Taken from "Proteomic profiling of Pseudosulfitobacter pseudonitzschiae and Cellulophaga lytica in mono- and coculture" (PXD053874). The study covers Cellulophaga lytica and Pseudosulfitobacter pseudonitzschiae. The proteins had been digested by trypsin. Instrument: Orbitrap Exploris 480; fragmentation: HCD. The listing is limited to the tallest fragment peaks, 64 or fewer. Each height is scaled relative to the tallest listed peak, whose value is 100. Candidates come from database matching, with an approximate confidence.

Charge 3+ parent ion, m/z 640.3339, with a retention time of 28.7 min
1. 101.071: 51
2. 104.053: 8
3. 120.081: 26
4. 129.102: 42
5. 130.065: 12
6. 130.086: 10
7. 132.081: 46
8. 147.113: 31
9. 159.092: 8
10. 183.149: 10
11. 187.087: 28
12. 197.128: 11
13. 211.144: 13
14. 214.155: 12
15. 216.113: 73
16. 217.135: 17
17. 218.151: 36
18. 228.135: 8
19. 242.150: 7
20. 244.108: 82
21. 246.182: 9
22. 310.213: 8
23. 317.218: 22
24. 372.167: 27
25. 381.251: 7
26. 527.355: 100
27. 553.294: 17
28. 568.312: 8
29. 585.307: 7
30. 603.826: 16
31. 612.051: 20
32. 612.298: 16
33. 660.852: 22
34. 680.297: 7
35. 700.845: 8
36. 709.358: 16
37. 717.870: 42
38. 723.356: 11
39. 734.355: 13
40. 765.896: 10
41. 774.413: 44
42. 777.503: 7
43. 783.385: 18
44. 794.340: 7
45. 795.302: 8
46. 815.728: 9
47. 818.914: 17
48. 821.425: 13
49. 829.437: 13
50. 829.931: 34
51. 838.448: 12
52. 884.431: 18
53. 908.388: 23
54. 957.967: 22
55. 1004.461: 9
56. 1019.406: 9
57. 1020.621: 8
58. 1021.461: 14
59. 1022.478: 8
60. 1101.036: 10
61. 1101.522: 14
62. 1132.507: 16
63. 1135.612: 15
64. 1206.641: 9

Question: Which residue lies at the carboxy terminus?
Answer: Residue: lysine (K).

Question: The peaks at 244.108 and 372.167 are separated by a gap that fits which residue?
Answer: The interval measures 128.059 and matches glutamine (Q), residue mass 128.059.

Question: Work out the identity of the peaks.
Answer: y1 147.113; y2 218.151; y3 317.218; y5 527.355; y7 777.503; y10 1135.612; y10^2 568.312; y11 1206.641; y11^2 603.826; y12^2 660.852; y13^2 717.870; y14^2 774.413; y15^2 838.448; b2 244.108; b3 372.167; y1-H2O 129.102; y1-NH3 130.086; y13-NH3^2 709.358; y14-NH3^2 765.896; y15-H2O^2 829.437; y15-NH3^2 829.931; a2 216.113; IP-CO internal 183.149; IP internal 211.144; QL-CO internal 214.155; LN internal 228.135; QL internal 242.150; PIV internal 310.213; PIVA internal 381.251; Imm-Q 101.071; Imm-W 159.092

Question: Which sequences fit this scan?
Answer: GWQLNNADENHIPIVAK, probability 99%

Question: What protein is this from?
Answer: 4-hydroxy-tetrahydrodipicolinate reductase (dapB, F0RH47, Cellulophaga lytica), residues 158 to 174.